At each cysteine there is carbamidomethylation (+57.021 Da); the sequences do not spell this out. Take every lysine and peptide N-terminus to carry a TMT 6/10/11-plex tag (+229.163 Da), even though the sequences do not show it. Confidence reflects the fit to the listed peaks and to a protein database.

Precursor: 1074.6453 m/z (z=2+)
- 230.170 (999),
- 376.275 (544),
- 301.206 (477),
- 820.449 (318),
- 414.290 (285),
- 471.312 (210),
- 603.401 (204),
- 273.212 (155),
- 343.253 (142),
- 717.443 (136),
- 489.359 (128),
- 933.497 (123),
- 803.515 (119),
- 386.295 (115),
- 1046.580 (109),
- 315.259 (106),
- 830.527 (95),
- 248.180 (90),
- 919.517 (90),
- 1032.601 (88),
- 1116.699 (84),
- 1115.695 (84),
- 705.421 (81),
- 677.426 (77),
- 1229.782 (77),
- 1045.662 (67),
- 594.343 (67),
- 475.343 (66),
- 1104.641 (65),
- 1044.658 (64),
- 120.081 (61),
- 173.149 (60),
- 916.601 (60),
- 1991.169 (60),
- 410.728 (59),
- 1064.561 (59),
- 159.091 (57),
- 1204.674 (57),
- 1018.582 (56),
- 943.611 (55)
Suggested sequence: AIGPHDVLATLLNNLK with an M+1 precursor
Estimated confidence: 90%
Modifications: only the fixed ones; Elemental formula: C92[13C]8H169N23[15N]2O26; Monoisotopic mass: 2146.2880 Da; Bond coverage: 14 of 15; Protein's organism: Mus musculus; Measured neutral mass: 2147.276 Da (M+1 peak)
Annotation:
- 230.170 (999) tag ion,
- 376.275 (544) y1,
- 301.206 (477) b1,
- 820.449 (318) b6,
- 414.290 (285) b2,
- 471.312 (210) b3,
- 603.401 (204) y3,
- 273.212 (155) a1,
- 343.253 (142) ?,
- 717.443 (136) y4,
- 489.359 (128) y2,
- 933.497 (123) ?,
- 803.515 (119) ?,
- 386.295 (115) a2,
- 1046.580 (109) ?,
- 315.259 (106) ?,
- 830.527 (95) y5,
- 248.180 (90) ?,
- 919.517 (90) b7,
- 1032.601 (88) b8,
- 1116.699 (84) y8 M+1,
- 1115.695 (84) y8,
- 705.421 (81) b5,
- 677.426 (77) a5,
- 1229.782 (77) ?,
- 1045.662 (67) y7 M+1,
- 594.343 (67) ?,
- 475.343 (66) ?,
- 1104.641 (65) ?,
- 1044.658 (64) y7,
- 120.081 (61) ?,
- 173.149 (60) ?,
- 916.601 (60) ?,
- 1991.169 (60) ?,
- 410.728 (59) ?,
- 1064.561 (59) ?,
- 159.091 (57) ?,
- 1204.674 (57) b10,
- 1018.582 (56) ?,
- 943.611 (55) y6

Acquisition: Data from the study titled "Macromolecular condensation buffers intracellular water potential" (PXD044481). The sample was obtained from Mus musculus. Recorded for this sample: material: primary lung fibroblasts; tmt channels: control, hypoosmotic, hyperosmotic, low temperature, high temperature (duplicates) mixed in one run. Digested with trypsin. Tandem mass spectra were obtained on Q Exactive by means of HCD fragmentation.